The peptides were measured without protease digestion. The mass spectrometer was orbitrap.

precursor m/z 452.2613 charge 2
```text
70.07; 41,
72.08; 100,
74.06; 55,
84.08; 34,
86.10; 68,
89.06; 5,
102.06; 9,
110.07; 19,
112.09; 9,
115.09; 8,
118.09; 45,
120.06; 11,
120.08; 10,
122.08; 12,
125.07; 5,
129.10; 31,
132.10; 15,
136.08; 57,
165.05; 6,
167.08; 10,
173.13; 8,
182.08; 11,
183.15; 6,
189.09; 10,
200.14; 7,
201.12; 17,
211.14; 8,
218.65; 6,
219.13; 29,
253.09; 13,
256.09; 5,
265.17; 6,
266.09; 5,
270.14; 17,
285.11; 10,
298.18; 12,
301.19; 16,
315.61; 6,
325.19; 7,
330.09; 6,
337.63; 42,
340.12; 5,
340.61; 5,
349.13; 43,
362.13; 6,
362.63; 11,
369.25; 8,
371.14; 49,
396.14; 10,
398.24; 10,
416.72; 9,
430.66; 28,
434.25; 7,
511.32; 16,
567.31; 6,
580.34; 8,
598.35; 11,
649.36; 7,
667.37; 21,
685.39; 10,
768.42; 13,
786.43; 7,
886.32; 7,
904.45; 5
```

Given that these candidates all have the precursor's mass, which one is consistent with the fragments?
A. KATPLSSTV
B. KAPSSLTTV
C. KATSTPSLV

Answer A: KATPLSSTV.

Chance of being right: 99%
Ions assigned: Imm-P at 70.07 | Imm-V at 72.08 | Imm-T at 74.06 | Imm-K-NH3 at 84.08 | Imm-L/I at 86.10 | y1 at 118.09 | b2 at 200.14 | y2-H2O at 201.12 | y2 at 219.13 | internal-ATP at 270.14 | internal-PLS at 298.18 | b3 at 301.19 | b4 at 398.24 | b5 at 511.32 | b6-H2O at 580.34 | b6 at 598.35 | b7-H2O at 667.37 | b7 at 685.39 | b8-H2O at 768.42 | b8 at 786.43